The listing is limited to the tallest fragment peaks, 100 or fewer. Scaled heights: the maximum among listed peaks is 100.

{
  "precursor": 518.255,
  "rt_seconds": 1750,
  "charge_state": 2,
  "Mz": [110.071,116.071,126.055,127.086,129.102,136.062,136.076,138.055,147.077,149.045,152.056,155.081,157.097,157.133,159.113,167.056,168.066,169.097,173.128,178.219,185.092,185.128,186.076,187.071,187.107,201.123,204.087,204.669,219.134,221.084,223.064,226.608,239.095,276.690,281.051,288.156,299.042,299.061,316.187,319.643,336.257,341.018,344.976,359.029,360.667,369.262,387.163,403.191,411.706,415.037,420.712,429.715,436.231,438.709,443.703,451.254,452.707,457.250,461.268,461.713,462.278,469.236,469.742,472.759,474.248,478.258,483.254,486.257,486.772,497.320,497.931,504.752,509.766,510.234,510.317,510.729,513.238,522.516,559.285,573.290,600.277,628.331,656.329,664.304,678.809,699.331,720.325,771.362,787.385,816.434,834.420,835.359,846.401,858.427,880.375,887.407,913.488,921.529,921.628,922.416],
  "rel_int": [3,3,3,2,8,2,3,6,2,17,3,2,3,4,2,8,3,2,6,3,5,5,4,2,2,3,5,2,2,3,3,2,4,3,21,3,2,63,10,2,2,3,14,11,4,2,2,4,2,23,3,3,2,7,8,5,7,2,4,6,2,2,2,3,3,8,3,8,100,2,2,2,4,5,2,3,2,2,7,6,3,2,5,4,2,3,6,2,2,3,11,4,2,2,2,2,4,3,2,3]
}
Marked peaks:
| m/z | ion |
|---|---|
| 219.13 | y2 |
| 316.19 | y3 |
| 600.28 | y5 |
| 922.42 | y8 |
| 461.71 | y8 2+ |
| 185.13 | b2 |
| 436.23 | b4 |
| 573.29 | b5 |
| 720.33 | b6 |
| 360.67 | b6 2+ |
| 452.71 | b8 2+ |
| 201.12 | y2-H2O |
| 787.39 | y7-CH4SO |
| 858.43 | y8-CH4SO |
| 429.72 | y8-CH4SO 2+ |
| 656.33 | b6-CH4SO |
| 443.70 | b8-H2O 2+ |
| 157.13 | a2 |
| 486.26 | p-CH4SO 2+ |
| 110.07 | immonium H |
Plausible peptides:
#1 IANHHM[Oxidation]PSI (highly likely)
PTMs: oxidation on M6
Bond coverage: 7 of 8
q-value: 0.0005
Protein match: SHC-transforming protein 2 (SHC2, P98077)
Position in protein: 242-250
Order taken from the database: N3-H4

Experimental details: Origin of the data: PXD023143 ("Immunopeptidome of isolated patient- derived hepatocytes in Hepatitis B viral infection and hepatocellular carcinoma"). Organism(s): Homo sapiens. The peptides were measured without protease digestion. Setup: Orbitrap Fusion Lumos, HCD.